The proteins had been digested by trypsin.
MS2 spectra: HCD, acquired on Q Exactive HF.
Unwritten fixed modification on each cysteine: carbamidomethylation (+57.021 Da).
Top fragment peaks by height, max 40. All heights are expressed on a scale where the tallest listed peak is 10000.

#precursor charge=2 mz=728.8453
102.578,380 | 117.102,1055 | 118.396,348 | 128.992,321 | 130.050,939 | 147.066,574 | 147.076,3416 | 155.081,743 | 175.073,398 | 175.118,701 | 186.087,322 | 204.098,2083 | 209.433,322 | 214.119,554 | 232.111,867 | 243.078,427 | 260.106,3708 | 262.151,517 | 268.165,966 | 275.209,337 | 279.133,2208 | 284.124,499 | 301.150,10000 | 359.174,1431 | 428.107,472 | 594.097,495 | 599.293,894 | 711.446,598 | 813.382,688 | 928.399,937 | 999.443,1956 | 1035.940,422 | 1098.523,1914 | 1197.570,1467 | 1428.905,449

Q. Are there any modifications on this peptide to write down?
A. Negative.

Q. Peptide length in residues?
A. Peptide length = 13 residues.

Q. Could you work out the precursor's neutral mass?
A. The m/z less the proton mass (1.00728), all multiplied by 2, is 1455.676 Da.

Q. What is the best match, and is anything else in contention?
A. VCVVADDVAHESR - 99%

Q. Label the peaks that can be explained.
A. 260.106 = b(2), 999.443 = y(9), 1098.523 = y(10), 1197.570 = y(11), 359.174 = b(3), 928.399 = y(8), 599.293 = y(5), 232.111 = a(2), 175.118 = y(1), 813.382 = y(7), 262.151 = y(2)